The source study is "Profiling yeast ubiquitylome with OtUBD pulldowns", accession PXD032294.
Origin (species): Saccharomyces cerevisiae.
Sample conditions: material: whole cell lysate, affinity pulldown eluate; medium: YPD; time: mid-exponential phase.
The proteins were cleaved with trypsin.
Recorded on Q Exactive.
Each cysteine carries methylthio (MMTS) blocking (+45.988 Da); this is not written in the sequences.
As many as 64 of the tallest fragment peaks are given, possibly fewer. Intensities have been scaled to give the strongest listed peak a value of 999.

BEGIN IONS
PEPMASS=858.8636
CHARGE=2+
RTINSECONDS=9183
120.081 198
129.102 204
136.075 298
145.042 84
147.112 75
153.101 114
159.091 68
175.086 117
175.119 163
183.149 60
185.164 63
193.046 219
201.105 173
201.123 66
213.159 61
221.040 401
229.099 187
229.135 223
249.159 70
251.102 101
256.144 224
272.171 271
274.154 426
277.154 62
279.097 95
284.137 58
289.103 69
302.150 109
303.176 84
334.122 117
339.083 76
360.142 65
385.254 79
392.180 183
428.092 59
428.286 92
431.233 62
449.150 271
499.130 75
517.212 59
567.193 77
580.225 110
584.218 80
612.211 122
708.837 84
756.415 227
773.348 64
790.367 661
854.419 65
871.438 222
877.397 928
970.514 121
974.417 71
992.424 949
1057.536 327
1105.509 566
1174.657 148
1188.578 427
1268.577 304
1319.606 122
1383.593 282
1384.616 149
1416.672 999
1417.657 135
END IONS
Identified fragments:
| m/z | ion |
|---|---|
| 175.119 | y1 +R |
| 303.176 | y2 +Q |
| 431.233 | y3 +Q |
| 580.225 | y4 +C |
| 790.367 | y6 +PL |
| 877.397 | y7 +S |
| 992.424 | y8 +D |
| 1105.509 | y9 +L |
| 1268.577 | y10 +Y |
| 1383.593 | y11 +D |
| 221.040 | b2 +CA |
| 334.122 | b3 +L |
| 449.150 | b4 +D |
| 612.211 | b5 +Y |
| 773.348 | y6-NH3 |
| 974.417 | y8-H2O |
| 193.046 | a2 |
| 584.218 | a5 |
| 249.159 | int. YL-CO |
| 251.102 | int. DY-CO |
| 277.154 | int. YL |
| 279.097 | int. DY |
| 360.142 | int. PLC |
| 392.180 | int. LDY |
| 136.075 | immonium Y |
Possible sequences:
1. CALDYLDSPLCQQR [99%]
Modified residues: only the fixed ones
Molecular formula: C70H113N19O23S4
Calculated monoisotopic mass: 1715.7140 Da
Mass error: -0.8 ppm
Explained intensity: 50%
Source protein: 1,3-beta-glucan synthase component FKS1 (FKS1, P38631)
Protein positions: 331-344
Species: Saccharomyces cerevisiae
Precursor neutral mass: 1715.713 Da
Stretches of unproven order: C1-A2, P9-L10